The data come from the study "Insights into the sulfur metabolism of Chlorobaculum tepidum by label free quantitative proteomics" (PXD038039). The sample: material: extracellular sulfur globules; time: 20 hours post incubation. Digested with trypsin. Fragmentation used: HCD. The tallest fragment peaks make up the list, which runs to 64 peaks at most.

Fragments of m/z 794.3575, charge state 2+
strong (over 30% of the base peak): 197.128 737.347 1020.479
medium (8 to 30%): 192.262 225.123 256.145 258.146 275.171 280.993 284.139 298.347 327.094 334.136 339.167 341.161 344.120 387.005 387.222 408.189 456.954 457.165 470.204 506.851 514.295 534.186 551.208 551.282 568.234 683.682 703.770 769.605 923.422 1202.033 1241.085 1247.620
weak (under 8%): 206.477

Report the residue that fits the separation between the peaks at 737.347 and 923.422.
The step is 186.075; tryptophan (W) has residue mass 186.079 and matches it.

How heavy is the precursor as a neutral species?
1586.700 Da, calculated as (m/z − 1.00728) × 2.

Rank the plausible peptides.
[Gln->pyro-Glu]-QINNDPWGEFEQK
Confidence in the match: 0.99
Next best: none in contention

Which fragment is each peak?
a2 (197.128), b2 (225.123), PW-CO internal (256.145), y2-NH3 (258.146), y2 (275.171), PW internal (284.139), b3 (339.167), PWG internal (341.161), NND internal (344.120), PWGE internal (470.204), b5-NH3 (551.208), y4 (551.282), b5 (568.234), y6 (737.347), y7 (923.422), y8 (1020.479)